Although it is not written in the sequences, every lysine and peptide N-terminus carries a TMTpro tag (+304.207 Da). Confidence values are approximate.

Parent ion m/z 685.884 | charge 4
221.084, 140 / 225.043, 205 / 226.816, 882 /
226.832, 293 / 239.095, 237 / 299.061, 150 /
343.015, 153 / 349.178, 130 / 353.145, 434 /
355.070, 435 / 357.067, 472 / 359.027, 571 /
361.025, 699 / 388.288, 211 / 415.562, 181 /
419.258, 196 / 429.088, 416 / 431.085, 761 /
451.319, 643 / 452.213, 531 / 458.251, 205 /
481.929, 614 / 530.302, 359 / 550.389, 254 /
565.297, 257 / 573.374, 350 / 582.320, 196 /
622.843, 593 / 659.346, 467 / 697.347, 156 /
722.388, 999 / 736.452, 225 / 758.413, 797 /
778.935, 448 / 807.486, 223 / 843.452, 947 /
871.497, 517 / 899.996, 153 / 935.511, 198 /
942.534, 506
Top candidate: NYDDKQALELAIVENIQR
ID confidence: 0.99
Alternative assignments: none found
Calculated mass: 2739.5052 Da
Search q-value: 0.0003
Protein: Chromosome partitioning protein (parB, Q6MGM0)
Protein's organism: Bdellovibrio bacteriovorus
Observed mass: 2739.507 Da
Residues the ladder does not order: D4-K5, Q6-A7, N15-R18
Peaks accounted for:
722.388	b7++
843.452	b9++
758.413	y6+
622.843	b5++
871.497	y7+
942.534	y8+
659.346	y5+
778.935	b8++
530.302	y4+
565.297	b2-NH3+
935.511	b11++
419.258	b1+
582.320	b2+
697.347	b3+
899.996	b10++

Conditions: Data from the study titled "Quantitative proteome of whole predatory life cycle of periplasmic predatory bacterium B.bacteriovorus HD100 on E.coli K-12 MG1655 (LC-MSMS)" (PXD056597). The sample was taken from Bdellovibrio bacteriovorus HD100. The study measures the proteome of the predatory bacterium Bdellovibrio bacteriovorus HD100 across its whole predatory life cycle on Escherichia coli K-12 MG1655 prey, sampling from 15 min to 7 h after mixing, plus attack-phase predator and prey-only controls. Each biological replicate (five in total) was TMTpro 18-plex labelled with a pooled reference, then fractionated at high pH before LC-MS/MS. Sample details: strain: HD100 and K-12 MG1655; material: cell pellet; genotype: wild type; medium: Ca/HEPES buffer. Digest: trypsin. The measurements were made on Orbitrap Fusion Lumos.